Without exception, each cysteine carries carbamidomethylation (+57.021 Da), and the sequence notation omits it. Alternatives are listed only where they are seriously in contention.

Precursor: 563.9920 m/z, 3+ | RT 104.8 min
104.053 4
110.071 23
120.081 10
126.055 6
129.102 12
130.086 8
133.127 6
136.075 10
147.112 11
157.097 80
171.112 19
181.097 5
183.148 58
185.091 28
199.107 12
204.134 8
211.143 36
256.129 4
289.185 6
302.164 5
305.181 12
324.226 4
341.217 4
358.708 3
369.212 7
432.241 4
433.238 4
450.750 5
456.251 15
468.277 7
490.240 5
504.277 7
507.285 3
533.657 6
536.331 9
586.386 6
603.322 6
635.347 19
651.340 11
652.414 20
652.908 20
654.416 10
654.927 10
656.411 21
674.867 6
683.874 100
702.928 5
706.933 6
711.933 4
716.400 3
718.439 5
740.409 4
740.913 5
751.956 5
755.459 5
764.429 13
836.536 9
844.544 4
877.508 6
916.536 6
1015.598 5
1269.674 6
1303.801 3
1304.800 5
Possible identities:
1. IPLPPGTHLLFAQTGK (prob. 0.99)
Modifications: none
Elemental formula: C80H128N20O20
Calculated mass: 1688.9614 Da
Mass error: -4.3 ppm
Intensity explained: 51%
Bonds covered: 11 of 15
Organism: Homo sapiens
Order not shown by the fragments: I1-P2, P5-H8
Fragment ions:
mz,ion
110.071,immonium H
120.081,immonium F
129.102,y1-18
130.086,y1-17
147.112,y1
183.148,a2
204.134,y2
211.143,b2
256.129,int(PGT)
305.181,y3
324.226,b3
433.238,y4
456.251,y13^3
490.240,int(PPGTH)
504.277,y5
603.322,int(PPGTHL)
635.347,y12^2
651.340,y6
674.867,y13-18^2
683.874,y13^2
740.409,y14^2
740.913,y14^2 iso1
764.429,y7
877.508,y8
1269.674,y12
Likely co-fragmented peptide: SPPTPTGLVHLVVVAAK/3 at m/z 562.67, with b2 185.091, y3 289.185, y6 586.386, y8 836.536, y13 1303.801

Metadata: The specimen is from Homo sapiens. Experimental condition: material: cultured cells; method: SILAC triplex (light, medium, heavy), Q Exactive HCD DDA; mixed cell types: embryonic stem cells, embryonic stem cell-derived MSC, bone marrow-derived MSC; extract: chromatin-bound protein fraction; fraction: 12. The method of fragmentation was HCD.